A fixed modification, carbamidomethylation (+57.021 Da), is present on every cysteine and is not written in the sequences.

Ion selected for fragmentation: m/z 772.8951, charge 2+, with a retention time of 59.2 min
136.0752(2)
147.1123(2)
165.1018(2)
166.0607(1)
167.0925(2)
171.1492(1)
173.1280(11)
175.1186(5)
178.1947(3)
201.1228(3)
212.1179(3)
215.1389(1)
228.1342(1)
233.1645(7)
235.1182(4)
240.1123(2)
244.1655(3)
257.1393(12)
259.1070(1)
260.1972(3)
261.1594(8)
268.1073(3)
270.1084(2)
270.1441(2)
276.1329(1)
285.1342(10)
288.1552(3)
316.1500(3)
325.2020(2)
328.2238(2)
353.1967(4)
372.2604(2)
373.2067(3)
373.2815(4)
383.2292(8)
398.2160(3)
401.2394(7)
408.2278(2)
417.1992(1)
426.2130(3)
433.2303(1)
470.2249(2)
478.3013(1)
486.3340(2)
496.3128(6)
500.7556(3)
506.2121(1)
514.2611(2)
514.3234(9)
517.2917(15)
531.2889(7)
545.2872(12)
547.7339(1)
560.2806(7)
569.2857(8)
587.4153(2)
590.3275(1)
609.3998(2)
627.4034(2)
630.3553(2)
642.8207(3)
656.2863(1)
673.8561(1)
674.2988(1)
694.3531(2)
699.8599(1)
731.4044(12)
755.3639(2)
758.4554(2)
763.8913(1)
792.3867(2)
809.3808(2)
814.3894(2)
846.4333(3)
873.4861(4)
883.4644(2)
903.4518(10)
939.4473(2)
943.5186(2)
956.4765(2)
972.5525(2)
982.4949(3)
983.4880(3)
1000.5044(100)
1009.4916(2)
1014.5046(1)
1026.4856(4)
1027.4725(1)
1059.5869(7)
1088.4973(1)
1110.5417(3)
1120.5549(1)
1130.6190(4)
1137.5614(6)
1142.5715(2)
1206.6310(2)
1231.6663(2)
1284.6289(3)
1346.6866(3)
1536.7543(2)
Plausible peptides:
1. FLFHPGDTVPSTAR	firm, 99%
Mods: none
Monoisotopic mass: 1543.7783 Da
Error: -1.7 ppm
Explained intensity: 62%
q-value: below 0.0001
Protein: Transmembrane protein 176B (TMEM176B, Q3YBM2)
Location: 46-59
Measured neutral mass: 1543.776 Da
Residues whose order the peaks leave open: F1-L2, P10-A13
Assignments:
173.1280: int. TV-CO
175.1186: y1
201.1228: int. TV
233.1645: a2
235.1182: int. HP
257.1393: int. FH-CO
261.1594: b2
270.1084: int. PGD
285.1342: int. FH
316.1500: int. DTV
398.2160: int. LFH
408.2278: b3
470.2249: int. PGDTV
500.7556: y10(2+)
514.2611: y5-NH3
517.2917: a4
531.2889: y5
545.2872: b4
560.2806: y11-H2O(2+)
569.2857: y11(2+)
630.3553: y6
642.8207: y12(2+)
731.4044: y7
763.8913: prec-H2O(2+)
814.3894: b7
846.4333: y8
903.4518: y9
982.4949: y10-H2O
1000.5044: y10
1014.5046: b9
1137.5614: y11
1284.6289: y12

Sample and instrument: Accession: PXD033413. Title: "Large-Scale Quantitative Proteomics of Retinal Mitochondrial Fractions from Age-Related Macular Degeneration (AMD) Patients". Source species: Homo sapiens. Digestion protease: trypsin. The instrument used was Orbitrap Fusion Lumos.